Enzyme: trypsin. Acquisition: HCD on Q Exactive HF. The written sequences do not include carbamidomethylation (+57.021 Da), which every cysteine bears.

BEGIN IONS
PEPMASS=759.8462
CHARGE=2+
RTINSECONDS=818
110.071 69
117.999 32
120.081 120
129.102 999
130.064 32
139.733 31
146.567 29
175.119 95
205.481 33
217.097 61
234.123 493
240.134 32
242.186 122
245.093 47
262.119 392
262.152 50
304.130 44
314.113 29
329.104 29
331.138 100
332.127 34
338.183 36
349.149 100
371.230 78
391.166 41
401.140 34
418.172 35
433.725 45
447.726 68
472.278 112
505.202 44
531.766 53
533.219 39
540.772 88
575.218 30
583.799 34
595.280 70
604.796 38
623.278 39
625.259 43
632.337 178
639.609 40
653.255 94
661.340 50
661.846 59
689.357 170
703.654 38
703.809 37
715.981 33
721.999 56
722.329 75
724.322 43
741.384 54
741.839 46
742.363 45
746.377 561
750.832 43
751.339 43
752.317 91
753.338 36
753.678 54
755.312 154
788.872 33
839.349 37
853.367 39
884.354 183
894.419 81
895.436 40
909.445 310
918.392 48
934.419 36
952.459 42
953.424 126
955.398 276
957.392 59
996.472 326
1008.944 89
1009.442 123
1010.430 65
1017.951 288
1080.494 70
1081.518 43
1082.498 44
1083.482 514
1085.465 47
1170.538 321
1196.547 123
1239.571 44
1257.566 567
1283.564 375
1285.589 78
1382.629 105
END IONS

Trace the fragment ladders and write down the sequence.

Since the precursor at m/z 759.8462 has charge 2+, its neutral mass is 1517.678 Da.

y fragments, read from the C-terminus, starting with one water and one proton (19.018):
y1 175.119: +156.101 = R
y2 262.152: +87.033 = S
y? 632.337: +370.185 = a gap (residues unknown)
y? 689.357: +57.020 = G
y? 746.377: +57.020 = G
y? 909.445: +163.068 = Y
y? 996.472: +87.027 = S
y? 1170.538: +174.066 = a gap consistent with S + S
y? 1257.566: +87.028 = S
Subtract the last y ion from the whole peptide (MH+): 261.12 = possibly F + N

b ions read from the N-terminal end; the starting point is a proton (1.007):
b2 262.119: +261.112 = possibly F + N
b3 349.149: +87.030 = S

From these steps alone: [gap 261.112]S[gap 174.066]SYGG[gap 370.185]SR.

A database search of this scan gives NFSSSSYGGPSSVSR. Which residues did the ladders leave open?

- NF: calculated 261.111, observed 261.112
- SS: calculated 174.064, observed 174.066
- PSSV: calculated 370.185, observed 370.185
Calculated mass 1517.675 Da; observed 1517.678 Da.

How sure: 0.99
Ions assigned: 120.08 (immonium F) | 175.12 (y(1)) | 234.12 (a(2)) | 245.09 (b(2)-NH3) | 262.12 (b(2)) | 262.15 (y(2)) | 331.14 (b(3)-H2O) | 332.13 (b(3)-NH3) | 349.15 (b(3)) | 418.17 (b(4)-H2O) | 505.20 (b(5)-H2O) | 632.34 (y(6)) | 689.36 (y(7)) | 746.38 (y(8)) | 750.83 (p-H2O(2+)) | 751.34 (p-NH3(2+)) | 909.45 (y(9)) | 996.47 (y(10)) | 1170.54 (y(12)) | 1239.57 (y(13)-H2O) | 1257.57 (y(13))
Probable second peptide in the scan: LKEAEEGHVSLQAECEQYR [z=3] - 242.19 (b(2)) | 338.18 (y(2)) | 371.23 (b(3)) | 595.28 (y(4)) | 755.31 (y(5)) | 884.35 (y(6)) | 955.40 (y(7)) | 1283.56 (y(10)) | 1382.63 (y(11))